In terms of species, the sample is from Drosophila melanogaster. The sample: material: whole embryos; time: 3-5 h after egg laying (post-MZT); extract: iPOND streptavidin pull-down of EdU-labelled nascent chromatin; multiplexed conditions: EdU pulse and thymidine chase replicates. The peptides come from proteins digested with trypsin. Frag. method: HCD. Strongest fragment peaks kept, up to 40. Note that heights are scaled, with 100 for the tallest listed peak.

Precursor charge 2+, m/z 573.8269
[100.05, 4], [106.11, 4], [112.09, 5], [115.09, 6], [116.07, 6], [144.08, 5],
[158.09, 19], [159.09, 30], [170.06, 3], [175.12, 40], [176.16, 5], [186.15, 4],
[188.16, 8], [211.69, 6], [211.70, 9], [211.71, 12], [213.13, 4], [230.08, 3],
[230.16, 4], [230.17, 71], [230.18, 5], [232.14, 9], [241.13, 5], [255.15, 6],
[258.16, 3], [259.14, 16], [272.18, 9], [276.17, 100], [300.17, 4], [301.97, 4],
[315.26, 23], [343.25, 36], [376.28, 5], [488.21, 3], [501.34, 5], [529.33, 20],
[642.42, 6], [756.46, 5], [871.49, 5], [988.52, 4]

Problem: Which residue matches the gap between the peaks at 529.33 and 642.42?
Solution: The step is 113.09; leucine or isoleucine (L/I) has residue mass 113.08 and matches it.

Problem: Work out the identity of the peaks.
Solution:
112.09,R-17 immonium
158.09,y1-17
159.09,W immonium
175.12,y1
230.08,int ND
230.17,tag ion
258.16,y2-18
259.14,y2-17
272.18,int WL-28
276.17,y2
300.17,int WL
315.26,a1
343.25,b1
488.21,y4-17
501.34,a2
529.33,b2
642.42,b3
756.46,b4
871.49,b5

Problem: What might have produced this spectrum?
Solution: [TMT6plex]-LWLNDTR, probability 99%

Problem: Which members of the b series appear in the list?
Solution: b1, b2, b3, b4 and b5.

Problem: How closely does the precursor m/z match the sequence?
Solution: Expected m/z 573.8271; deviation -0.3 ppm.

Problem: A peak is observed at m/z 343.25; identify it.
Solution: m/z 343.25 is b1: the first residue (L), charge 1+.